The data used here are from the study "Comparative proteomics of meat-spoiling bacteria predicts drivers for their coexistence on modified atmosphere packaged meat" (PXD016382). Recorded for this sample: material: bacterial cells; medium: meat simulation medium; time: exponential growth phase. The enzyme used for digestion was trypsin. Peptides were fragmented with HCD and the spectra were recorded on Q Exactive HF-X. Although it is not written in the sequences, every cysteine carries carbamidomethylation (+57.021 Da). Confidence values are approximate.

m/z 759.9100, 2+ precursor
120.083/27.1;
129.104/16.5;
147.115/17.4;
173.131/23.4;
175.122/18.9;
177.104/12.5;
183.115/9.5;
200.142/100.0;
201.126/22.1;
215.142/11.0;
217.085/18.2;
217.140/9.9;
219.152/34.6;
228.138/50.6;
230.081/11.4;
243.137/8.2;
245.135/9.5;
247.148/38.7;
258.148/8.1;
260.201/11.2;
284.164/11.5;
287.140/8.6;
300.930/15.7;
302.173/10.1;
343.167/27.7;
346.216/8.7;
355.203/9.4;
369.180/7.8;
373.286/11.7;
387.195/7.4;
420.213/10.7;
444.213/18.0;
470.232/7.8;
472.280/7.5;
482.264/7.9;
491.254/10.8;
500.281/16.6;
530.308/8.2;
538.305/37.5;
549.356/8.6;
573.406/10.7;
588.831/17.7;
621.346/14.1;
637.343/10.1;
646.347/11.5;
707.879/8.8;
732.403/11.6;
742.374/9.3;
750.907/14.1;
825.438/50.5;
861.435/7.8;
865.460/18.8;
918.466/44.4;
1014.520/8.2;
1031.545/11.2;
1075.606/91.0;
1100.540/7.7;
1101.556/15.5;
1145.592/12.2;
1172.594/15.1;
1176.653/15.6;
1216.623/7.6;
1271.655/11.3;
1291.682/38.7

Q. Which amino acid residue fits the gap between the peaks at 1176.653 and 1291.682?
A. It works out to 115.029, which fits aspartate (D) (residue mass 115.027).

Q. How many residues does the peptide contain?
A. Its length is 13 residues.

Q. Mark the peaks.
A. F immonium at 120.083, y_1 at 175.122, a_2 at 200.142, internal DT at 217.085, internal VF-CO at 219.152, b_2 at 228.138, internal ND at 230.081, internal VF at 247.148, b_3 at 343.167, b_4 at 444.213, y_9^2 at 538.305, y_4 at 549.356, y_10^2 at 588.831, y_11-H2O^2 at 637.343, y_11^2 at 646.347, precursor-H2O^2 at 750.907, y_7 at 865.460, y_9 at 1075.606, y_10 at 1176.653, y_11 at 1291.682

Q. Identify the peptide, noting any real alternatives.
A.
1. NIDTPLSNDVFKR: 0.99
Apparently also in the isolation window: SLTANLGELQAGSEK (2+), giving y_1 at 147.115, b_2 at 201.126, b_3 at 302.173, y_4 at 420.213, y_5 at 491.254, y_7 at 732.403, y_9 at 918.466, y_10 at 1031.545, y_11 at 1145.592